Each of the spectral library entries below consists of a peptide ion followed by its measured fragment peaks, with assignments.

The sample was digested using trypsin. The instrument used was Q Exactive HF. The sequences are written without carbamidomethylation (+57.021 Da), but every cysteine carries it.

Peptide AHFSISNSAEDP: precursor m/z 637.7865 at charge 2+
92.017 13
101.006 3
101.071 2
102.055 8 imm. E
104.053 3
110.072 15 imm. H
115.021 2
116.071 46 y1+
120.081 10 imm. F
123.989 5
129.066 2
129.103 35
130.086 7
136.076 19
141.066 2
143.118 2
147.113 11
159.077 3
160.043 7
175.119 7
178.053 44
183.113 2
187.144 18
192.015 15
196.060 3
197.128 3
200.139 10
201.087 5
201.123 5
207.113 5
208.976 3
209.104 13 b2+
210.026 100
212.021 10
213.087 6 y2-H2O+
214.156 2
215.139 3
227.065 3
228.134 7
231.097 17 y2+
237.135 2
252.036 20
356.172 6 b3+
370.030 2
413.695 6 b8-H2O++
425.195 5 b4-H2O+
443.201 3 b4+
451.227 9
522.301 2
538.278 6 b5-H2O+
550.296 7
556.284 2 b5+
673.360 7
679.340 3
810.437 6
811.377 18
813.514 7
826.375 6 b8-H2O+
844.393 2 b8+
934.420 3
1029.519 2
1032.524 7
1059.575 5
1159.498 3 b11+
Chance of being right: 99%